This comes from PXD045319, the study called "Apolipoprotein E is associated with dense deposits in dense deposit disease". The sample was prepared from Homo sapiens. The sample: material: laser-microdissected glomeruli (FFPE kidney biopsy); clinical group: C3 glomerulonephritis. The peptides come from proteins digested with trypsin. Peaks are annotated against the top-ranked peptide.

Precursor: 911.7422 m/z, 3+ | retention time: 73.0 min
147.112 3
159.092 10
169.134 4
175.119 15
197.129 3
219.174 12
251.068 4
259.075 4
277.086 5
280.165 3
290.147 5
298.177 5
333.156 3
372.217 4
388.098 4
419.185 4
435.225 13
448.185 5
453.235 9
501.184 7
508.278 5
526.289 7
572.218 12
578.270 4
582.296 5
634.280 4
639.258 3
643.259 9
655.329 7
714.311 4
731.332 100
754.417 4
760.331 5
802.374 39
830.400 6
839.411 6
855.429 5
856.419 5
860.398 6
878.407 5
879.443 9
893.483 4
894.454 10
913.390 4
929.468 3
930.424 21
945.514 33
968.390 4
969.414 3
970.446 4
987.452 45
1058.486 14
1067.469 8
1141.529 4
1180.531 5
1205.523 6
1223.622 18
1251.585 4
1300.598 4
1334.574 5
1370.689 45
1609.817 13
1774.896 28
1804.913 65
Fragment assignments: 175.119 (y1); 290.147 (y2); 333.156 (b3); 419.185 (y3); 448.185 (b4); 634.280 (y5); 714.311 (y6-NH3); 731.332 (y6); 802.374 (y7); 913.390 (b8-NH3); 930.424 (y8); 987.452 (y9); 1058.486 (y10); 1141.529 (y11-CH4SO); 1205.523 (y11); 1300.598 (b12); 1334.574 (y12)
Assignment: FGQDFSTFLEAGVEM[Oxidation]AGQAPSQEDR (0.98)
Chemical formula: C117H173N31O43S
Cleavages seen: 14 of 24
Taxon: Homo sapiens
Neutral mass: 2732.205 Da
Stretches of unproven order: F1-Q3, F5-G12, S21-Q22